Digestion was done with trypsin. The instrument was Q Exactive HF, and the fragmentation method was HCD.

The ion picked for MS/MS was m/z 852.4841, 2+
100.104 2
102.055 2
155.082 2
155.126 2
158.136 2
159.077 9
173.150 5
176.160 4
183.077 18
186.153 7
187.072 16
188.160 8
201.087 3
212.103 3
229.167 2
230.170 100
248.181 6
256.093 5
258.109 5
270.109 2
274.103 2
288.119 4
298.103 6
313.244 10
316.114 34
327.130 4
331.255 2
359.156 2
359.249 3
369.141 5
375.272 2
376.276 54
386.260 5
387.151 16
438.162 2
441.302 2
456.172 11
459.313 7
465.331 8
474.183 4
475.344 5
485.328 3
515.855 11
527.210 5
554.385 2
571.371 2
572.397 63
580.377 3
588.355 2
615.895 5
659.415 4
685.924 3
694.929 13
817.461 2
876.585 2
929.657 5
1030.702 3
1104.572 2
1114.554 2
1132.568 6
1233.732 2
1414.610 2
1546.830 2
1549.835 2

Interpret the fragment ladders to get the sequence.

With a charge of 2+, the precursor at m/z 852.4841 amounts to 1702.954 Da as a neutral molecule.

y ladder (C-terminus first), start = water + proton (19.018):
y1 376.276: +357.258 = K(+229.16)
y2 475.344: +99.068 = V
y3 572.397: +97.053 = P
y4 929.657: +357.260 = K(+229.16)
y5 1030.702: +101.045 = T
Taking the last y ion from MH+ leaves 673.26 = unidentified residues

b series | from N-terminus | start H+ (1.007):
b2 201.087: +200.080 = perhaps A + E (order unknown)
b3 316.114: +115.027 = D
b4 387.151: +71.037 = A
b5 474.183: +87.032 = S
b(n) 1132.568: +658.385 = unidentified residues
What remains between the final b ion and the whole peptide (MH+, less water)? 553.38 = unidentified residues

Between the cleavages of b 474.183 and y 1030.702, by the precursor mass: 200.08 = perhaps A + E (order unknown)

Combined: {200.080}DAS{200.08}TK(tmt)PVK(tmt). These steps give only the mass of each gap.

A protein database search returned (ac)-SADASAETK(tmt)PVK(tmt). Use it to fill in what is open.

Gap 200.080 -> (ac)-SA (200.080)
Gap 200.08 -> AE (200.080)
Peptide mass: 1702.951 Da (calculated).

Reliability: near certain
Annotated peaks: y1 (376.276), y2 (475.344), y3 (572.397), y4 (929.657), y5 (1030.702), y6++ (580.377), y7++ (615.895), y8++ (659.415), y9++ (694.929), b2 (201.087), b3 (316.114), b4 (387.151), b5 (474.183), b9 (1132.568), y1-NH3 (359.249), y3-H2O (554.385), y6-H2O++ (571.371), y9-H2O++ (685.924), b2-H2O (183.077), b3-H2O (298.103), b4-H2O (369.141), b5-H2O (456.172), b6-H2O (527.210), b9-H2O (1114.554), a1 (102.055), a3 (288.119), a4 (359.156), a9 (1104.572), int. AS (159.077), int. AD (187.072), int. DAS-H2O (256.093), int. ADA (258.109), int. DAS (274.103), int. TK(tmt)-H2O (441.302), int. TK(tmt) (459.313), int. ETK(tmt) (588.355), tag ion (230.170)